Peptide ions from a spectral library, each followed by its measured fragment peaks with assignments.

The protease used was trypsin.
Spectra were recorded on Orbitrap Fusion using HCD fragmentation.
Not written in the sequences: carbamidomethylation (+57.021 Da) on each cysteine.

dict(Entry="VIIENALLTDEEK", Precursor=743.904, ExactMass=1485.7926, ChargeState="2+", mass_to_charge=[129.102,130.086,136.076,143.118,147.112,159.092,169.133,171.113,173.128,173.462,175.119,183.112,183.149,185.164,187.144,197.128,199.071,199.107,199.180,200.139,201.123,207.113,213.159,215.139,216.098,226.082,226.118,227.175,228.134,229.118,233.131,233.165,235.107,242.149,243.109,243.134,244.093,249.159,258.144,277.155,318.145,326.244,332.109,339.166,357.176,376.154,621.272,660.880,675.403,734.356,765.388,847.439,878.468,918.476,980.469,1032.520,1043.477,1130.561,1143.542,1161.562,1165.580,1274.645,1278.656,1359.706], abundance=[44,17,100,13,36,11,14,15,46,18,33,12,11,98,14,16,15,14,41,12,35,17,71,24,10,14,14,22,18,16,13,11,19,14,11,19,16,15,11,13,11,12,11,13,10,11,22,14,11,21,11,28,11,22,15,26,14,22,13,24,11,28,16,16], label=["y1-H2O","y1-NH3","","","y1","","","","","","","","","a2","","","","","","","","","b2","","","","","","","","","","","","","","","","y2-H2O","","","b3","","IEN-H2O internal","IEN internal","","y5","","","y6","","y7","","y8","","y9","","","y10-H2O","y10","","y11","",""])
Estimated confidence: secure

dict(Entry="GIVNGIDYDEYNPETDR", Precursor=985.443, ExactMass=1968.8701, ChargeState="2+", mass_to_charge=[171.113,173.456,173.466,175.119,214.119,271.140,285.156,308.089,365.105,367.229,391.192,394.024,424.220,448.740,522.854,617.288,731.328,802.303,894.390,989.361,1023.442,1056.815,1138.463,1201.533,1301.531,1416.557,1426.106,1444.268,1530.658,1586.678], abundance=[21,22,100,22,13,10,14,49,24,9,13,10,11,9,9,29,15,11,11,11,24,11,28,12,25,56,10,11,12,11], label=["b2","","","y1","VN internal","VNG internal","NGI internal","","","","y3","","b5-NH3","","","y5","y6","","y7","","y8","","y9","","y10","y11","","","","y13"])
Estimated confidence: secure

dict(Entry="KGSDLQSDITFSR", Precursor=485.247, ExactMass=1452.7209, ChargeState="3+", mass_to_charge=[126.091,129.102,130.086,136.076,141.102,147.113,157.133,169.133,171.149,173.128,175.119,177.102,183.113,185.128,185.165,186.123,187.144,197.128,199.144,199.180,200.139,201.123,214.119,215.139,218.150,219.113,219.149,226.119,227.175,229.118,233.165,235.144,260.197,262.151,283.144,284.683,296.124,298.212,334.727,378.735,388.183,409.219,412.273,483.647,487.287,501.267,510.267,518.293,532.273,539.355,623.351,629.325,646.323,671.408,692.360,707.409,737.386,738.380,742.446,757.387,758.476,825.410,831.384,847.463], abundance=[49,57,20,81,9,39,23,9,28,20,24,9,10,12,14,40,63,11,14,53,9,43,10,21,10,9,10,14,24,16,17,40,9,14,11,10,11,9,11,11,24,41,9,9,37,28,100,26,11,22,34,13,11,13,11,32,17,24,57,29,31,30,47,13], label=["","","","","","","","","","","y1","","","","","b2","","","","","","","","","","","","","","","","","","y2","","","","","","","b4","y3","","","","b5","y4","","","","y5","b6","","","","","","y6","","","","y7","b8",""])
Estimated confidence: secure

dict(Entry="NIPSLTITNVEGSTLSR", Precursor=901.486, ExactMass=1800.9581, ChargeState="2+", mass_to_charge=[147.112,155.118,157.133,159.091,167.081,173.128,173.467,175.119,183.112,185.092,185.128,186.123,187.144,197.128,200.139,201.123,204.152,212.066,213.159,215.139,216.098,228.134,229.093,233.129,246.126,249.159,262.139,280.165,298.176,326.109,343.136,381.213,399.223,494.297,508.277,565.297,620.336,631.365,723.377,728.359,749.379,787.920,818.942,848.444,891.424,935.467,944.479,962.488,990.491,1048.549,1063.535,1067.549,1153.554,1172.588,1176.616,1180.630,1262.666,1267.598,1277.665,1281.677,1368.646,1574.833,1575.836,1578.846], abundance=[30,16,13,24,17,21,18,32,18,28,15,15,18,13,100,26,17,18,14,21,19,32,48,13,18,18,14,38,31,16,41,47,42,19,13,26,31,13,21,24,46,14,60,22,39,24,34,30,22,18,72,42,18,17,38,18,18,15,36,24,42,29,34,32], label=["","","","","","","","y1","","","","","","","a2","","","","","","","b2","","","","","","IPS-H2O internal","IPS internal","","","","PSLT internal","","b5-NH3","","y6","","","","y7","y15^2","","y8","","","y9-H2O","y9","","","y10","","","","y11","","","","y12","","","y15","y15 iso1",""])
Estimated confidence: secure